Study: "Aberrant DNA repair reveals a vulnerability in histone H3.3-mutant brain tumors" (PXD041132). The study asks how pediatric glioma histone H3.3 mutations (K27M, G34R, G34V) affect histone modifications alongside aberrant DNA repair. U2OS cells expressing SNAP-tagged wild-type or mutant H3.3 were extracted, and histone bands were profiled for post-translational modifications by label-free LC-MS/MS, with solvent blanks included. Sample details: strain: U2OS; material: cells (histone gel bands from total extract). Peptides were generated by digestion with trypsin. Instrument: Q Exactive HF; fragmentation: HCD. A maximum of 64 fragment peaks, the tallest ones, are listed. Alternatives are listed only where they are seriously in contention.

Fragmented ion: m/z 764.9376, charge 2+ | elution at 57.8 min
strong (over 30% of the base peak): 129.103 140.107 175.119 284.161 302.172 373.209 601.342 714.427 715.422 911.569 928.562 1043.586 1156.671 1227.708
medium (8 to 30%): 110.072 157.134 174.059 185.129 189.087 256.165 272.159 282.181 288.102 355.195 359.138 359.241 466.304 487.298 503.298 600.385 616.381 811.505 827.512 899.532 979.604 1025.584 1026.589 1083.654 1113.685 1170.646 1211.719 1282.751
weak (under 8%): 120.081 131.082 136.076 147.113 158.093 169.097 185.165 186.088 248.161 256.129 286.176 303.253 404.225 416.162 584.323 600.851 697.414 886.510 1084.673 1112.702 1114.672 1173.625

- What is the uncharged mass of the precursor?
  1527.861 Da [(m/z − 1.00728) × 2].

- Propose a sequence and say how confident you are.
  TSIAIDTIINQK(+56.03)R
ID confidence: high

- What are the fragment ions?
  - 175.119: y1
- 359.241: y2
- 487.298: y3
- 601.342: y4
- 714.427: y5
- 827.512: y6
- 928.562: y7
- 1043.586: y8
- 1156.671: y9
- 1227.708: y10
- 189.087: b2
- 302.172: b3
- 373.209: b4
- 1170.646: b11
- 158.093: y1-NH3
- 1025.584: y8-H2O
- 284.161: b3-H2O
- 355.195: b4-H2O
- 157.134: int. IA-CO
- 185.129: int. IA
- 272.159: int. SIA

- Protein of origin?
  ATP synthase F(1) complex subunit alpha, mitochondrial (ATP5F1A, P25705), residues 219 to 231.